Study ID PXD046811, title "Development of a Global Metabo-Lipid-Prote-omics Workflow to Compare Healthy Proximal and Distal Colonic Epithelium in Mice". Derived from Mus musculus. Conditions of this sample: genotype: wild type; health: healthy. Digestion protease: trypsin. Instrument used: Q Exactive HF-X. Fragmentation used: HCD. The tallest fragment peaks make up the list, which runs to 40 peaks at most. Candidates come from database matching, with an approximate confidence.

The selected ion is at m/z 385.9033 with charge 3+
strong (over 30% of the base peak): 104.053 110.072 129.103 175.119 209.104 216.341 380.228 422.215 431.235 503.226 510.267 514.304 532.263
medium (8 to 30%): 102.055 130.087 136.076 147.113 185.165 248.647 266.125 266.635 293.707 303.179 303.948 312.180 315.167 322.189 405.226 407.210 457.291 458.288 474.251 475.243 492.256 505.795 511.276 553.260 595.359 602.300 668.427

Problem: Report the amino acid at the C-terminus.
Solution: It is arginine (R).

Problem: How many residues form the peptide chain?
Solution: 9 residues in total.

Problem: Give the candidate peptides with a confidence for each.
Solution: KLRDVLQQR (0.99)

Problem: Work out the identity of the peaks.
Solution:
175.119	y1
248.647	b4-NH3++
303.179	y2
380.228	parent-NH3+++
431.235	y3
505.795	y8-NH3++
514.304	y8++
595.359	b5-NH3
Likely interfering peptide: HALTSLGYHR, 3+, precursor 385.54. Ions: b2 209.104, y2 312.180, b3 322.189, y3 475.243, b5 510.267, y4 532.263